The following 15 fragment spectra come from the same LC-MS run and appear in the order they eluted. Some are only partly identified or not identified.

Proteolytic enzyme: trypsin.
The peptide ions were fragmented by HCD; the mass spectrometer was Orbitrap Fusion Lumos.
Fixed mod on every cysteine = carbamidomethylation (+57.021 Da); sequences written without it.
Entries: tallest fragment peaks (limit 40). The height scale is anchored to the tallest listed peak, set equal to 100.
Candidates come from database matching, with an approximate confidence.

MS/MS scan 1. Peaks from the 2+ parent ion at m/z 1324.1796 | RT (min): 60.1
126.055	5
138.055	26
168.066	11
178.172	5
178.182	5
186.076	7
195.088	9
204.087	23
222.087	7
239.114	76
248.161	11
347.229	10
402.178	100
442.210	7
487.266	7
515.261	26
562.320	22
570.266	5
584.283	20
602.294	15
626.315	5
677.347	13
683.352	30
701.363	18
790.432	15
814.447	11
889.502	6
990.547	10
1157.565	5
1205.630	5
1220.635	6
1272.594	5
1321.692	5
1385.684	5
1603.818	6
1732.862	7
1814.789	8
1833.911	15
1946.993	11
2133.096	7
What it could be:
* THYISVLTEN(-17.03)GKTTETVLDSQVTK (moderate, 70%)
* anything else (very low, 30%)
Ion assignments: 248.161 y2, 347.229 y3, 562.320 y5, 677.347 y6, 790.432 y7, 889.502 y8, 990.547 y9, 1220.635 y11, 1321.692 y12, 1603.818 y15, 1732.862 y16, 1833.911 y17, 1946.993 y18, 2133.096 y20, 239.114 b2, 402.178 b3, 515.261 b4, 602.294 b5, 701.363 b6, 814.447 b7, 584.283 b5-18, 683.352 b6-18, 487.266 a4

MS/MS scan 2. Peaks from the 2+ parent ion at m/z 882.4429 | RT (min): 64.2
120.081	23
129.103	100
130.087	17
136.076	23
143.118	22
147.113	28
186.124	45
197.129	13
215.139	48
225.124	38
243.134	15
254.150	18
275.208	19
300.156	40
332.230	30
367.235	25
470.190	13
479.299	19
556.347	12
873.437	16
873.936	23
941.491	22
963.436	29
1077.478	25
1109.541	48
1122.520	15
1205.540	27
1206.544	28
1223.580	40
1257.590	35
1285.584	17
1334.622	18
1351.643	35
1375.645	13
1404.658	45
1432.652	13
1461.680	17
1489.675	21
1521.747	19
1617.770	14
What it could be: not identified

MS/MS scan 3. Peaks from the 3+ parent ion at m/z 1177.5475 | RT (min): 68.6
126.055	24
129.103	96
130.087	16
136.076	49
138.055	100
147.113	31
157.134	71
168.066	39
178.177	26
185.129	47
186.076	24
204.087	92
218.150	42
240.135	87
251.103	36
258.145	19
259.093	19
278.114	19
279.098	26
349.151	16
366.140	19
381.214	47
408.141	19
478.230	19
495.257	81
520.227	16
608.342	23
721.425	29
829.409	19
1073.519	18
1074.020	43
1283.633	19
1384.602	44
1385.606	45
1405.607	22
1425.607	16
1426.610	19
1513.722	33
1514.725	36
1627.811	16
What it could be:
* AIEKGTNDYYNDPN(+0.98)GNHLTESQMTDLINYAK (low, 40%)
* AIEKGTNDYYNDPNGNHLTESQMTDLINYAK via the M+1 peak (very low, 20%)
* AIEKGTNDYYNDPNGN(+0.98)HLTESQMTDLINYAK (very low, 15%)
* anything else (very low, 25%)
Ion assignments, assuming the first: 147.113 y1, 218.150 y2, 381.214 y3, 495.257 y4, 608.342 y5, 721.425 y6, 1283.633 y11, 1513.722 y13, 185.129 b2, 829.409 b8, 1384.602 b12, 1405.607 b25^2, 129.103 y1-18, 130.087 y1-17, 478.230 y4-17, 157.134 a2, 240.135 internal EK-18, 251.103 internal DY-28, 258.145 internal EK, 278.114 internal YN, 279.098 internal DY, 349.151 internal NYA, 136.076 Y immonium, 1385.606 b12 isotope, 1514.725 y13 isotope

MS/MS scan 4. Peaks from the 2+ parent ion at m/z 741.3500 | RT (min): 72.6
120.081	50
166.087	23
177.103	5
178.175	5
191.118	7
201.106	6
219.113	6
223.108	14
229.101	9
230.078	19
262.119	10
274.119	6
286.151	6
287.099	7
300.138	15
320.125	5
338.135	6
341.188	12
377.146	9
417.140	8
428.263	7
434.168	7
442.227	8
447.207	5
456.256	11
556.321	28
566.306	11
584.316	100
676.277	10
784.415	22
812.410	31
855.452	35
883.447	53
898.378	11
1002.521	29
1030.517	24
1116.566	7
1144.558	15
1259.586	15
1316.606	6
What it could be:
* ERGLQPMAFNDGF (very high, 99%)
Modifications: none
Share of listed intensity explained: 96%
Ion assignments: 166.087 y1, 223.108 y2, 338.135 y3, 898.378 y8, 286.151 b2, 456.256 b4, 584.316 b5, 341.188 b6^2, 812.410 b7, 883.447 b8, 442.227 b8^2, 1030.517 b9, 1144.558 b10, 1259.586 b11, 1316.606 b12, 320.125 y3-18, 434.168 y4-18, 566.306 b5-18, 428.263 a4, 556.321 a5, 784.415 a7, 855.452 a8, 1002.521 a9, 1116.566 a10, 191.118 internal AF-28, 201.106 internal PM-28, 219.113 internal AF, 229.101 internal PM, 230.078 internal ND, 262.119 internal FN, 287.099 internal NDG, 300.138 internal PMA, 377.146 internal FND, 447.207 internal PMAF, 676.277 internal PMAFND, 120.081 F immonium

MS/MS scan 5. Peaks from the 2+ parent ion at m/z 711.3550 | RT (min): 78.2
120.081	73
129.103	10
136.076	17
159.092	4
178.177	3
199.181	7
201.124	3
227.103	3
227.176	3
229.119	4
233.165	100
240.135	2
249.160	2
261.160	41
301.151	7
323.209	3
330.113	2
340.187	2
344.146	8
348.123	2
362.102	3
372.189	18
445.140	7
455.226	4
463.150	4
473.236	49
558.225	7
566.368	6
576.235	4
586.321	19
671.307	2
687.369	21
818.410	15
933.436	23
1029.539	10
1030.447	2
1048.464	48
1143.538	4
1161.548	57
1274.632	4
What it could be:
* FLLDDMTITAN(-17.03)GK (moderate, 75%)
* anything else (very low, 25%)
Ion assignments: 301.151 y3, 372.189 y4, 473.236 y5, 586.321 y6, 687.369 y7, 818.410 y8, 933.436 y9, 1048.464 y10, 1161.548 y11, 1274.632 y12, 261.160 b2, 129.103 y1-18, 455.226 y5-18, 1030.447 y10-18, 1143.538 y11-18, 233.165 a2, 199.181 internal LL-28, 201.124 internal LD-28, 227.176 internal LL, 229.119 internal LD, 330.113 internal DMT-18, 344.146 internal LDD, 348.123 internal DMT, 362.102 internal DDM, 463.150 internal DDMT, 120.081 F immonium

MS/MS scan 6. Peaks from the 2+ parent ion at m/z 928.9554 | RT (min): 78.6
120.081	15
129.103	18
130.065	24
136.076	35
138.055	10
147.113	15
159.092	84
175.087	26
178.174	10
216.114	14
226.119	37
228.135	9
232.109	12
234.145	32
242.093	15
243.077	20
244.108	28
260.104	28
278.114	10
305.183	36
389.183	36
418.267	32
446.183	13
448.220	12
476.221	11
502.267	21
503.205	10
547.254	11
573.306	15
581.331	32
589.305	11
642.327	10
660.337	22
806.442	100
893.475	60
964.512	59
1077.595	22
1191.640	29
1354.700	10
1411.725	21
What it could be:
* GW(+15.99)WGYNLASPQYLASK (low, 45%)
* GWW(+15.99)GYNLASPQYLASK (very low, 25%)
* anything else (very low, 30%)
Localization is not certain.
Ion assignments, assuming the first: 147.113 y1, 234.145 y2, 305.183 y3, 418.267 y4, 581.331 y5, 806.442 y7, 893.475 y8, 964.512 y9, 1077.595 y10, 1191.640 y11, 1354.700 y12, 1411.725 y13, 260.104 b2, 446.183 b3, 503.205 b4, 129.103 y1-18, 242.093 b2-18, 232.109 a2, 216.114 internal WG-28, 226.119 internal PQ, 228.135 internal NL, 244.108 internal WG, 278.114 internal YN, 389.183 internal PQY, 448.220 internal GYNL, 502.267 internal PQYL, 573.306 internal PQYLA, 660.337 internal PQYLAS, 136.076 Y immonium, 159.092 W immonium

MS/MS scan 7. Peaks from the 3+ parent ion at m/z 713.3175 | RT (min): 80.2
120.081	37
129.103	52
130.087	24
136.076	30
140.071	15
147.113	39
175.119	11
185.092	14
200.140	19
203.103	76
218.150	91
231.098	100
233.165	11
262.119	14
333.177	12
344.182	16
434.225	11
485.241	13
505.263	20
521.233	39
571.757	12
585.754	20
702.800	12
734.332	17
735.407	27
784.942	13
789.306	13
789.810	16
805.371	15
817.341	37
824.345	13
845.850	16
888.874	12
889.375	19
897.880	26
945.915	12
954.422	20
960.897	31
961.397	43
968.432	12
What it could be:
* TEIFNIGLDEYANDATDAK plus a calcium ion in place of two protons (+37.947 Da), site not determined (high, 90%)
Ion assignments: 147.113 y1, 218.150 y2, 333.177 y3, 434.225 y4, 505.263 y5, 734.332 y7, 805.371 y8, 968.432 y9, 824.345 y15^2, 897.880 y16^2, 954.422 y17^2, 231.098 b2, 344.182 b3, 129.103 y1-18, 130.087 y1-17, 200.140 y2-18, 888.874 y16-18^2, 945.915 y17-17^2, 203.103 a2, 262.119 internal FN, 120.081 F immonium, 136.076 Y immonium, 889.375 y16-18^2 isotope

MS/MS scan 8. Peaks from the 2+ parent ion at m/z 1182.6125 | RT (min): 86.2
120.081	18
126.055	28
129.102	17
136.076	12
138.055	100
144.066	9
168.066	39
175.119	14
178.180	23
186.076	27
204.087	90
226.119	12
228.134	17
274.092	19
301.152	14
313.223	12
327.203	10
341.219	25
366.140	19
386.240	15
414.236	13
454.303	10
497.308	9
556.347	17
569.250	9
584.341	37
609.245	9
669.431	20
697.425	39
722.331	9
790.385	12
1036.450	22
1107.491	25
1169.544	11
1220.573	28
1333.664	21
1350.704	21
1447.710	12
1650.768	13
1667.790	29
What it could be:
* DKGIGLIPTVNSPGHMDAILNAM (low, 60%)
* anything else (low, 40%)
Ion assignments: 1169.544 y11, 1667.790 y16, 301.152 b3, 414.236 b4, 584.341 b6, 697.425 b7, 1650.768 y16-17, 226.119 b2-18, 386.240 a4, 556.347 a6, 669.431 a7

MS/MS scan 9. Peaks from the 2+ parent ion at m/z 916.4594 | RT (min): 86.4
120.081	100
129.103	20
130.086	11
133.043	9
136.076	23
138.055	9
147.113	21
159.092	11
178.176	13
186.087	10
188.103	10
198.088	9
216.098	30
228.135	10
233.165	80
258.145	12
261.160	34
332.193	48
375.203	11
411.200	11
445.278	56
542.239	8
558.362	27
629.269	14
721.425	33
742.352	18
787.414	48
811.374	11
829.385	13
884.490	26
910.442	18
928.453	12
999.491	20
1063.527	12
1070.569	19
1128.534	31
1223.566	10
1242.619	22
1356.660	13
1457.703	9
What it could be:
* FLNTNGDWYYILGQK (very high, 99%)
Modifications: none
Share of listed intensity explained: 71%
Ion assignments: 147.113 y1, 332.193 y3, 445.278 y4, 558.362 y5, 721.425 y6, 884.490 y7, 1070.569 y8, 1242.619 y10, 1356.660 y11, 1457.703 y12, 261.160 b2, 375.203 b3, 129.103 y1-18, 130.086 y1-17, 258.145 y2-17, 233.165 a2, 186.087 internal GQ, 188.103 internal NT-28, 198.088 internal NT-18, 216.098 internal NT, 228.135 internal LN, 120.081 F immonium, 136.076 Y immonium, 159.092 W immonium

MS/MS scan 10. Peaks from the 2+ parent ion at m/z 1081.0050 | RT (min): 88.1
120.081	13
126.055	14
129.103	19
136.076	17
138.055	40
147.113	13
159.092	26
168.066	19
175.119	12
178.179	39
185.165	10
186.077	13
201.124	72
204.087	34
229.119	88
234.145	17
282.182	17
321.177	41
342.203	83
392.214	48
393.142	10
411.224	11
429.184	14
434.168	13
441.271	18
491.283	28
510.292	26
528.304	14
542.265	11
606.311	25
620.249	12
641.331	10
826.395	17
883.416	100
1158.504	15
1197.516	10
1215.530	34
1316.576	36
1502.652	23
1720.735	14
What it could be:
* DIIVSMWTGGW(+31.99)GGYDVASSK (high, 90%)
Modifications: dioxidation on W11
Share of listed intensity explained: 76%
Ion assignments: 147.113 y1, 234.145 y2, 321.177 y3, 392.214 y4, 491.283 y5, 606.311 y6, 826.395 y8, 883.416 y9, 1158.504 y11, 1215.530 y12, 1316.576 y13, 1502.652 y14, 1720.735 y16, 229.119 b2, 342.203 b3, 441.271 b4, 528.304 b5, 129.103 y1-18, 1197.516 y12-18, 510.292 b5-18, 641.331 b6-18, 201.124 a2, 393.142 internal GGYD, 434.168 internal TGGW(+31.99), 136.076 Y immonium, 159.092 W immonium

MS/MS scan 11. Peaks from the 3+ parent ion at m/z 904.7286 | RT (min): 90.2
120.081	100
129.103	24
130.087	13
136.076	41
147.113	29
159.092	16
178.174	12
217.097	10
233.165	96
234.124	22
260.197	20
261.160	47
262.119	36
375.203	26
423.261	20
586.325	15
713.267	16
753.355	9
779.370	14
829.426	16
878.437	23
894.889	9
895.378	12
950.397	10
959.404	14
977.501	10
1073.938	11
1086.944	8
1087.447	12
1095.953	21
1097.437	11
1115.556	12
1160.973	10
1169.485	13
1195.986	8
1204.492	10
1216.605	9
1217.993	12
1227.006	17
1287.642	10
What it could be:
* IFNFGTDEYANDATSAQGWYYLK + a calcium ion in place of two protons (+37.947 Da) (site open) (high, 90%)
Ion assignments: 147.113 y1, 260.197 y2, 423.261 y3, 586.325 y4, 829.426 y6, 1115.556 y9, 1216.605 y10, 1287.642 y11, 959.404 y16^2, 1095.953 y19^2, 1169.485 y20^2, 261.160 b2, 375.203 b3, 129.103 y1-18, 130.087 y1-17, 950.397 y16-18^2, 1086.944 y19-18^2, 1087.447 y19-17^2, 1160.973 y20-17^2, 1217.993 y21-17^2, 233.165 a2, 234.124 internal FN-28, 262.119 internal FN, 120.081 F immonium, 136.076 Y immonium, 159.092 W immonium

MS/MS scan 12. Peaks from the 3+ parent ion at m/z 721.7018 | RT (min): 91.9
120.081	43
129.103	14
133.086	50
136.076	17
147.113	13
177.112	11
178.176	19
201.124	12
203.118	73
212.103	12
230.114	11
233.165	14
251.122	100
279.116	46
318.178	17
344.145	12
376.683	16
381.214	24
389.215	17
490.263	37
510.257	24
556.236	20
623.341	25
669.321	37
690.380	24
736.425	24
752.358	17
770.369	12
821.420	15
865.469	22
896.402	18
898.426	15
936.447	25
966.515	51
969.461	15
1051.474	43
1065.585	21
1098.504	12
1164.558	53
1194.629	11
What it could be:
* DPNGTALTQAEVTELIEYAK (very high, 98%)
Modifications: none
Share of listed intensity explained: 39%
Ion assignments: 147.113 y1, 381.214 y3, 510.257 y4, 623.341 y5, 736.425 y6, 865.469 y7, 966.515 y8, 1065.585 y9, 1194.629 y10, 556.236 b6, 669.321 b7, 770.369 b8, 898.426 b9, 969.461 b10, 1098.504 b11, 129.103 y1-18, 201.124 y2-17, 752.358 b8-18, 212.103 internal GTA-18, 230.114 internal GTA, 136.076 Y immonium

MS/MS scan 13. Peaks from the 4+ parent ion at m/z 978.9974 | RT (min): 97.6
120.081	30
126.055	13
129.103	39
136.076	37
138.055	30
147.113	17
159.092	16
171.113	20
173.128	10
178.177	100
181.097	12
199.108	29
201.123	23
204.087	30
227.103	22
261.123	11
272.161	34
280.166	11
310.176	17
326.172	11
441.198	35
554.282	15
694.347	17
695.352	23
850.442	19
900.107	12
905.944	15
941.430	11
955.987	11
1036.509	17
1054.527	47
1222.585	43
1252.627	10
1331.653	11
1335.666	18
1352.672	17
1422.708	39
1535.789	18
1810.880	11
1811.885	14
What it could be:
* TPFNQLASTKYPEVDLPTVGSMLSIWADRPSAEYK via the M+1 peak (low, 50%)
* TPFN(+0.98)QLASTKYPEVDLPTVGSMLSIWADRPSAEYK (very low, 20%)
* TPFNQ(+0.98)LASTKYPEVDLPTVGSMLSIWADRPSAEYK (very low, 15%)
* anything else (very low, 15%)
Ion assignments, assuming the first: 147.113 y1, 310.176 y2, 694.347 y6, 850.442 y7, 1036.509 y9, 1222.585 y10, 1335.666 y11, 1422.708 y12, 1535.789 y13, 1810.880 y16, 905.944 y16^2, 1054.527 y19^2, 199.108 b2, 129.103 y1-18, 181.097 b2-18, 1331.653 b12-17, 171.113 a2, 173.128 internal TV-28, 201.123 internal TV, 227.103 internal PE, 261.123 internal YP, 272.161 internal LAS, 326.172 internal PEV, 441.198 internal PEVD, 554.282 internal PEVDL, 120.081 F immonium, 136.076 Y immonium, 159.092 W immonium, 695.352 y6 isotope, 1811.885 y16 isotope

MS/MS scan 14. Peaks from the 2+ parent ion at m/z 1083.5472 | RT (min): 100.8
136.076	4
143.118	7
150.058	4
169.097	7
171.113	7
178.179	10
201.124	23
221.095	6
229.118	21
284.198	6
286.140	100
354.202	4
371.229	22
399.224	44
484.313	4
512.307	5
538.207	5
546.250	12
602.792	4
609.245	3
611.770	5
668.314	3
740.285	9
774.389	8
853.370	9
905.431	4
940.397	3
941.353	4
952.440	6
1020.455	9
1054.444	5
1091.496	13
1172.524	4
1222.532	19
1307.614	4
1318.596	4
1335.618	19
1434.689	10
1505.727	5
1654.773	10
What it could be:
* DIGLIPAINSPGHMDAMLVAM (high, 90%)
Modifications: none
Share of listed intensity explained: 62%
Ion assignments: 150.058 y1, 221.095 y2, 1172.524 y11, 1654.773 y16, 229.118 b2, 286.140 b3, 399.224 b4, 512.307 b5, 201.124 a2, 371.229 a4, 484.313 a5, 143.118 internal IG-28, 169.097 internal PA, 171.113 internal IG, 284.198 internal IGL, 538.207 internal PGHMD, 609.245 internal PGHMDA

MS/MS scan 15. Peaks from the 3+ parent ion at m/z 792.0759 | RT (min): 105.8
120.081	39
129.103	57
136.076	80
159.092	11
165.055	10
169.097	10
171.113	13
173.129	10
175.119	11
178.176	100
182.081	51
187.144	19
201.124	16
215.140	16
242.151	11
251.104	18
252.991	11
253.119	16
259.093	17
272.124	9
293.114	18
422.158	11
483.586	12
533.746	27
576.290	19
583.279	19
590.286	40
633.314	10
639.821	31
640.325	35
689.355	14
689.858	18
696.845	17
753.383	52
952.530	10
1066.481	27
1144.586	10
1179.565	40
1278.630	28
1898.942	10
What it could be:
* LPETGTHDSAGLVVAGLMSTLAAY (high, 90%)
Modifications: none
Share of listed intensity explained: 53%
Ion assignments: 182.081 y1, 253.119 y2, 1066.481 b11, 533.746 b11^2, 1179.565 b12, 590.286 b12^2, 1278.630 b13, 639.821 b13^2, 689.355 b14^2, 753.383 b16^2, 171.113 internal GL, 187.144 internal TL-28, 215.140 internal TL, 242.151 internal AGL, 136.076 Y immonium, 640.325 b13^2 isotope, 689.858 b14^2 isotope